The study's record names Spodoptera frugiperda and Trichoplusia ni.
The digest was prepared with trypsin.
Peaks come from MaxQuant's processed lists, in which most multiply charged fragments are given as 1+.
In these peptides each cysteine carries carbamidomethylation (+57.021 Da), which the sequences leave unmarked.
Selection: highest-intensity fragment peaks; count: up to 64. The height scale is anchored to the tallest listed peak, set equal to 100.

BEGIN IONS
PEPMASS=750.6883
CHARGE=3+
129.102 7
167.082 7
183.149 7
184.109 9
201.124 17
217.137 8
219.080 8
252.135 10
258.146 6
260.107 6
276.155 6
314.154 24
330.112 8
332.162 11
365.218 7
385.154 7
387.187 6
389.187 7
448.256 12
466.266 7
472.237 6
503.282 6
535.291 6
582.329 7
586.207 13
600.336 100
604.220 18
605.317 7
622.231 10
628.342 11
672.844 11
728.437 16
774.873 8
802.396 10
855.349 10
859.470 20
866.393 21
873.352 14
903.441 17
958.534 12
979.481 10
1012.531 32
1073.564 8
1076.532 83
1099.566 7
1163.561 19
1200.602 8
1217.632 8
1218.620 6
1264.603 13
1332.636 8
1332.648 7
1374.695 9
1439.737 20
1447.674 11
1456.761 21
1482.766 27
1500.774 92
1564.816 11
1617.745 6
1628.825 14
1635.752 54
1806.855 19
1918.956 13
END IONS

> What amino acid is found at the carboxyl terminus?
K, lysine.

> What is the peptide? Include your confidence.
QMSMGSPPGLTSPLNM[Oxidation]SIEEK
P(correct): 99%

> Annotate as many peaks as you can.
276.155: y2
605.317: y5
866.393: y7
979.481: y8
1076.532: y9
1163.561: y10
1264.603: y11
1628.825: y15
260.107: b2
622.231: b6
873.352: b9
129.102: y1-H2O
258.146: y2-H2O
387.187: y3-H2O
802.396: y7-CH4SO
1012.531: y9-CH4SO
1099.566: y10-CH4SO
1564.816: y15-CH4SO
330.112: b3-NH3
604.220: b6-H2O
855.349: b9-H2O
252.135: internal PPG
365.218: internal PPGL
466.266: internal PPGLT

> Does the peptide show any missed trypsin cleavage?
No missed cleavages.

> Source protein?
Polyadenylate-binding protein 2 (LOC118265747, A0A9R0CZF2, Spodoptera frugiperda), residues 71 to 91; it is shared, with other genes numbering 2.

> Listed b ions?
b2, b6 and b9.

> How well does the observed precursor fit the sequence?
theoretical_mz=750.6865; error=+2.3 ppm.